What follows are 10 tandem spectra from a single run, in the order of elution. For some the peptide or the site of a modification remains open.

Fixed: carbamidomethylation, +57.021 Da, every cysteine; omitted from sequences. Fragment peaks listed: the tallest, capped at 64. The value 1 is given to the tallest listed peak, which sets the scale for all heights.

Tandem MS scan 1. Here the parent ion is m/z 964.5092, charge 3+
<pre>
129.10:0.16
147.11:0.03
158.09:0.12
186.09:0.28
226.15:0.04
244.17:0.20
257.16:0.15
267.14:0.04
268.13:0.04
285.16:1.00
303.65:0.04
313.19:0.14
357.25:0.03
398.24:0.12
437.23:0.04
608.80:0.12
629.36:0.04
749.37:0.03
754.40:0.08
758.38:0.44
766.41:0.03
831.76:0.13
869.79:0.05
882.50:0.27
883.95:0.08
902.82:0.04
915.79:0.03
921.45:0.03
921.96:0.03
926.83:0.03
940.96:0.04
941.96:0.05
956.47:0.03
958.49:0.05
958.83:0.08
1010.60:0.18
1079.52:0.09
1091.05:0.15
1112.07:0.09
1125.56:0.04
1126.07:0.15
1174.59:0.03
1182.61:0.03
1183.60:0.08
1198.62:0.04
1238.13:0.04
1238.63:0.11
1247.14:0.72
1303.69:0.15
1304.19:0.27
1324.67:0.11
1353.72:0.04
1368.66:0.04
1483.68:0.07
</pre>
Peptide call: NAVLPSKPLQDREAMDDKPGVSGQLPK as its M+1 isotope
Confidence: 90%
Labelled peaks:
mz,ion
129.10,y1-H2O
147.11,y1
158.09,a2
186.09,b2
226.15,y2-H2O
244.17,y2
257.16,a3
267.14,b3-H2O
268.13,b3-NH3
285.16,b3
313.19,int PSK
357.25,y3
398.24,b4
629.36,y6
882.50,y9
921.96,y17++
940.96,b17++
1010.60,y10
1091.05,y20++
1198.62,y22++
1238.13,y23-H2O++
1238.63,y23-NH3++
1247.14,y23++
1303.69,y24++
1304.19,y24++ 13C

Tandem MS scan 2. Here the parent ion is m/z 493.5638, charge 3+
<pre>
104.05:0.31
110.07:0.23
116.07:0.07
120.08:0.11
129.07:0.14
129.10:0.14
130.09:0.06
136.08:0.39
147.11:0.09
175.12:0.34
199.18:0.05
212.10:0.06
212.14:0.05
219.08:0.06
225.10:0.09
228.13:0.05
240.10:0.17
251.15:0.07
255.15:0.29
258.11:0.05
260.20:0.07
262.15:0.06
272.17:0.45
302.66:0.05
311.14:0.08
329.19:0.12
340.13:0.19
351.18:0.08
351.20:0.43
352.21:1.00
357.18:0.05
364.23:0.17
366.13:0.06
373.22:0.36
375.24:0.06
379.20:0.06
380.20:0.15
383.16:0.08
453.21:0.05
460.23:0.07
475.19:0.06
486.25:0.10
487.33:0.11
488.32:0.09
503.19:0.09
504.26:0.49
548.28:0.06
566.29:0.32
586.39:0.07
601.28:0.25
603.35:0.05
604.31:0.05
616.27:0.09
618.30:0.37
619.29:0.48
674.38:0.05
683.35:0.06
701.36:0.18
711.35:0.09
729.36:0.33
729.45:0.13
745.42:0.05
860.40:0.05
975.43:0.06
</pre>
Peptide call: LLHSDYMN(deam)MTPR
Confidence: 98%
Labelled peaks:
mz,ion
104.05,Imm-M
110.07,Imm-H
136.08,Imm-Y
175.12,y1
199.18,a2
225.10,int HS
251.15,int LH
255.15,y2-NH3
272.17,y2
340.13,int HSD
364.23,b3
366.13,int SDY
373.22,y3
453.21,int LHSD
486.25,y4-H2O
503.19,int HSDY
504.26,y4
548.28,b5-H2O
566.29,b5
601.28,y5-H2O
619.29,y5
701.36,a6
711.35,b6-H2O
729.36,b6
860.40,b7
975.43,b8

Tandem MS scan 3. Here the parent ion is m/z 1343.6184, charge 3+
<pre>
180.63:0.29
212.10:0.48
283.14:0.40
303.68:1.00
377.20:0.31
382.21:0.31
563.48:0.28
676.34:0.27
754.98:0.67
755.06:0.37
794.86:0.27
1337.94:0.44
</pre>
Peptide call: NPAVYNFTHQGAGLNMTVHSALDSDEQSHQAVTEAMR as its M+2 isotope
Confidence: 25%
Lower-ranked matches: NPAVYN(deam)FTHQGAGLNMTVHSALDSDEQSHQAVTEAMR as its M+1 isotope (15%); NPAVYNFTHQGAGLN(deam)MTVHSALDSDEQSHQAVTEAMR as its M+1 isotope (15%)
Labelled peaks (best match):
mz,ion
212.10,b2
283.14,b3
377.20,y3
382.21,b4
794.86,y14++

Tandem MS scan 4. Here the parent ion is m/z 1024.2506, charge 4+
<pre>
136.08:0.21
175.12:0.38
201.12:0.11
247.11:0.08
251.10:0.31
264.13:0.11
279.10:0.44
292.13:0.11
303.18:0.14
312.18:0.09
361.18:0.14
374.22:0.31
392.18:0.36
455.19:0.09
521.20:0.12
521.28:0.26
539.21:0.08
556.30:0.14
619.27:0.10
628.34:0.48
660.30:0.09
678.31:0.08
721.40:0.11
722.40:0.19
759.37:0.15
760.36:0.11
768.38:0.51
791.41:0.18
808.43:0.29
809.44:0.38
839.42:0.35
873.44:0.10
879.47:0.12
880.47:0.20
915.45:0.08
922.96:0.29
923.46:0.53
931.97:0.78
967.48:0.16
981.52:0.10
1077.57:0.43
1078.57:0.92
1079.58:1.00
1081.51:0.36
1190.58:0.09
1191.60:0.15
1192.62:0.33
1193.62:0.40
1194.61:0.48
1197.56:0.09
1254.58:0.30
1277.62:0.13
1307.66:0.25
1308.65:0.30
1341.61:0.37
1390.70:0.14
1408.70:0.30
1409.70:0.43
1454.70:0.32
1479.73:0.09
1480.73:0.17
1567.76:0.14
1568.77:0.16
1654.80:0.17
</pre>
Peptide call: AFAASLLDYIGSQAQYLHTFM(ox)AITHAAKVESEQHGDR as its M+1 isotope
Confidence: 25%
Labelled peaks:
mz,ion
136.08,Imm-Y
175.12,y1
361.18,b4
839.42,y15++
1191.60,b12-H2O
1197.56,y21++
1308.65,y12-H2O
1390.70,b14-H2O
1408.70,b14
1409.70,b14 13C
1568.77,b29++

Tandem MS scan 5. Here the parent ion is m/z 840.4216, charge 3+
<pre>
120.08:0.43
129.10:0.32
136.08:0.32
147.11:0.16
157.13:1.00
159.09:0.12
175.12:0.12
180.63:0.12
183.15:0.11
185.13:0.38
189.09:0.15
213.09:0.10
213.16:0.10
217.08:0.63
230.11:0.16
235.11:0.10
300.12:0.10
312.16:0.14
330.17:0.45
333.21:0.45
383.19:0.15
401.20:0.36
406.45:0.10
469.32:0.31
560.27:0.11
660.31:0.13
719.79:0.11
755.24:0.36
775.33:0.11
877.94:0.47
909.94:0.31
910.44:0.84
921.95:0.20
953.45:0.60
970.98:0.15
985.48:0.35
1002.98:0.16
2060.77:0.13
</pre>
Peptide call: AISELVSPDIFM(ox)QSHSENAISVK as its M+1 isotope
Confidence: 90%
Labelled peaks:
mz,ion
120.08,Imm-F
129.10,y1-H2O
147.11,y1
157.13,a2
185.13,b2
300.12,int SPD
312.16,int ISE-H2O
330.17,int ISE
333.21,y3
383.19,b4-H2O
401.20,b4
877.94,y16-CH4SO++
909.94,y16++
910.44,y16++ 13C
953.45,y17++
970.98,y18-CH4SO++
1002.98,y18++

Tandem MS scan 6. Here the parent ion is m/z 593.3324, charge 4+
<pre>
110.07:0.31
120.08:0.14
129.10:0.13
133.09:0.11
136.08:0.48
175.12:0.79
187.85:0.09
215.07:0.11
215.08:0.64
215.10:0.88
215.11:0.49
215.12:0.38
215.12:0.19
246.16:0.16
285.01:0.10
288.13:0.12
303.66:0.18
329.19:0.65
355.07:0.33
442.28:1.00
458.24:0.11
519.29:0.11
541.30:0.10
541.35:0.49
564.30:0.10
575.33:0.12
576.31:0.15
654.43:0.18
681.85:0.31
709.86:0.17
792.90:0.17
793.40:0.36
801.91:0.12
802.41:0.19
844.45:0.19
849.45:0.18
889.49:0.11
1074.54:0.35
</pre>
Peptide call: QRYGASLLHTYAGPSLLVLGPR as its M+1 isotope
Confidence: 90%
Labelled peaks:
mz,ion
110.07,Imm-H
136.08,Imm-Y
175.12,y1
329.19,y3
442.28,y4
541.35,y5
564.30,b10++
654.43,y6
709.86,b13++
792.90,b15-H2O++
793.40,b15-NH3++
801.91,b15++
802.41,b15++ 13C
849.45,b16-H2O++
889.49,b8

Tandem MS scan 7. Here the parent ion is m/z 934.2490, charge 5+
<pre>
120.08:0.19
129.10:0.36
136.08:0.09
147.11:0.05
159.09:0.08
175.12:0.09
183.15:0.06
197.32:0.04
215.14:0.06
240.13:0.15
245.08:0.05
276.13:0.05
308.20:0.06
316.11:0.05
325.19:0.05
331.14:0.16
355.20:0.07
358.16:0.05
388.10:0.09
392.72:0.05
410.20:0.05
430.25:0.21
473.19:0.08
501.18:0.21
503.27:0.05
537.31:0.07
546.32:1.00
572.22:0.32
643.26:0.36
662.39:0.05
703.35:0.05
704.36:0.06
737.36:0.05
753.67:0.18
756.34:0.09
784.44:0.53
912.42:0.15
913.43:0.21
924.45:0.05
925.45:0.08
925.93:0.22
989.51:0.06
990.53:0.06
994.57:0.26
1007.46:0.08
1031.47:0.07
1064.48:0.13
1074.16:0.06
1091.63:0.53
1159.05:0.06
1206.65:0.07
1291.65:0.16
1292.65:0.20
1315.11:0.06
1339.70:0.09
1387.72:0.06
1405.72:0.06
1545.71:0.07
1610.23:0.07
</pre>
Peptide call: EKQVLVHWGFYPDSYDTWVHSN(deam)DVDAEIEDPPIPEKPWK
Confidence: 55%
Lower-ranked matches: EKQVLVHWGFYPDSYDTWVHSNDVDAEIEDPPIPEKPWK as its M+1 isotope (25%)
Labelled peaks (best match):
mz,ion
120.08,Imm-F
129.10,y1-H2O
136.08,Imm-Y
147.11,y1
159.09,Imm-W
240.13,b2-H2O
245.08,int ED
308.20,int PPI
316.11,int DAE
355.20,int PEK
358.16,int IED
392.72,y6++
430.25,y3
537.31,y9-H2O++
546.32,y9++
662.39,int PPIPEK
784.44,y6
925.45,b15++
994.57,y8
1091.63,y9
1159.05,y20++
1206.65,y10
1387.72,b11
1545.71,b26++
1610.23,b27++

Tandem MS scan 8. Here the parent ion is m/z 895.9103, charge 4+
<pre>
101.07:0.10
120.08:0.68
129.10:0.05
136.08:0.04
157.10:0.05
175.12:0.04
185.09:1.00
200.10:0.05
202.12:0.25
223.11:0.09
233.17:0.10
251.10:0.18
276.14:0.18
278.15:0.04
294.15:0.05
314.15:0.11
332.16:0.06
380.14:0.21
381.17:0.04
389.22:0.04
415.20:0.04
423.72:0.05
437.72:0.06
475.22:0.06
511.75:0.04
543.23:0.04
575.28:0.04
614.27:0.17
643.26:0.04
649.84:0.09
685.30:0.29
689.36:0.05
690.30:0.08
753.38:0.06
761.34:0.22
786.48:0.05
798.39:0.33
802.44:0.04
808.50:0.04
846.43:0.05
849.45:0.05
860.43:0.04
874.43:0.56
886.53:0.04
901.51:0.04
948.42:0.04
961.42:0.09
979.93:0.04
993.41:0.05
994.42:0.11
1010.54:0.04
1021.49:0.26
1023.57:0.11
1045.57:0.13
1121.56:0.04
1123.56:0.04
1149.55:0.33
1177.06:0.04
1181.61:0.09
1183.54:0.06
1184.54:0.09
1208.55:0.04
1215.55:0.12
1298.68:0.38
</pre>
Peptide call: no confident match

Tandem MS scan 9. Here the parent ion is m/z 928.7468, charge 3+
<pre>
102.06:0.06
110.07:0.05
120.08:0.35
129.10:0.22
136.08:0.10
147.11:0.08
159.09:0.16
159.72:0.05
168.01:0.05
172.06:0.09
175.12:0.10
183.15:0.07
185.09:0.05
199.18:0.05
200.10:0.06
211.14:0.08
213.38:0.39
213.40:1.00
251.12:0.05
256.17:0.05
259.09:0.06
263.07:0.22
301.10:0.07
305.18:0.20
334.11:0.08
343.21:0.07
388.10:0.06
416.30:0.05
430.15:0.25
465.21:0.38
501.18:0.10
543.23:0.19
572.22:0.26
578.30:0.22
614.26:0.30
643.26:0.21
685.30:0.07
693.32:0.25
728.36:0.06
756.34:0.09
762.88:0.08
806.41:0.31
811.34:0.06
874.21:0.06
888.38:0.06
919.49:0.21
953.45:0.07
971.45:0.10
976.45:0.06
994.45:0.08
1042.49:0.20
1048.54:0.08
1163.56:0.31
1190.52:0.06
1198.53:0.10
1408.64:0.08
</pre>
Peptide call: LPLASMDENAM(ox)DANMDELLDLCTGK as its M+1 isotope
Confidence: 75%
Lower-ranked matches: LPLASMDENAMDANM(ox)DELLDLCTGK as its M+1 isotope (25%)
Labelled peaks (best match):
mz,ion
102.06,Imm-E
129.10,y1-H2O
147.11,y1
183.15,a2
211.14,b2
305.18,y3
334.11,int SMD
465.21,y4
578.30,y5
693.32,y6
728.36,b7
806.41,y7
919.49,y8
953.45,b9-H2O
971.45,b9
1042.49,b10
1048.54,y9
1163.56,y10
1408.64,y12

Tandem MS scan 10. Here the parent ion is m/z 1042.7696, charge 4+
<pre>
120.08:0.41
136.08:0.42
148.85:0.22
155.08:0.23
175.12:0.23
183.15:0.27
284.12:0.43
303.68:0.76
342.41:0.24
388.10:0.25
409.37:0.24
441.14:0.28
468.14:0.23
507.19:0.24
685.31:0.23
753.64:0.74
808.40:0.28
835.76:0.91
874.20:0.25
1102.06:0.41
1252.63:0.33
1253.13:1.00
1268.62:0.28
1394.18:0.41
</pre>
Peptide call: EMYTLGITNFPIPGEPGFPLNAIYAKPANKQEDEVM(ox)R as its M+1 isotope
Confidence: 50%
Labelled peaks:
mz,ion
120.08,Imm-F
136.08,Imm-Y
175.12,y1
284.12,int PGE
507.19,b4-H2O
1102.06,y19++
1252.63,y22++
1253.13,y22++ 13C
1268.62,y11-CH4SO
1394.18,y25++

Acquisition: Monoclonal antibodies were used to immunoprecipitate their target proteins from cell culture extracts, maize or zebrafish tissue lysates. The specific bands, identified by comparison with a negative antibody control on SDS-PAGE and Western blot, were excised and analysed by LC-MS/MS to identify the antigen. Conditions of this sample: material: SDS-PAGE gel band of immunoprecipitate; treatment: immunoprecipitation with monoclonal antibody; extract: antibody pull-down, in-gel digest. The protease here was trypsin. The peptide ions were fragmented by HCD.